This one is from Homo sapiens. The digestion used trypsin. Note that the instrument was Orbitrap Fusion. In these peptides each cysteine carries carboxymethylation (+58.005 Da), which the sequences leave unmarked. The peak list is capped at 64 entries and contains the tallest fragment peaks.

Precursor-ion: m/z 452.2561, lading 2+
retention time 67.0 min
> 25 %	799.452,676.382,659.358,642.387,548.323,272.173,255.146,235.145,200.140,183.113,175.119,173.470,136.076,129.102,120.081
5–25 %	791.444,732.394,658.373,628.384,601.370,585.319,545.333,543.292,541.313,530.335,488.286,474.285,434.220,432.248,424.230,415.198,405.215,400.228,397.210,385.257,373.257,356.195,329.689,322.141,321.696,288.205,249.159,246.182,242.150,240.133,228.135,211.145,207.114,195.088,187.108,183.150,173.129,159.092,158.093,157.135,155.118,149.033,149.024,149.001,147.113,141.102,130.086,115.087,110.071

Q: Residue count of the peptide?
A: 7 amino acid residues.

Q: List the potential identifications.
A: NLQYLPR
Chance of being right: 0.99

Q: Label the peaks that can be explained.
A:
y1 175.12
y2 272.17
y3 385.26
y4 548.32
y5 676.38
b2 228.14
b3 356.20
y1-NH3 158.09
y2-NH3 255.15
y5-NH3 659.36
a2 200.14
internal LP-CO 183.15
internal LP 211.15
internal LQ 242.15
internal LQY 405.22
Y immonium 136.08
Likely interfering peptide: NKTGAAPIIDVVR, 3+, precursor 451.93. Ions: y3 373.26, y4 488.29, b6 543.29, y5 601.37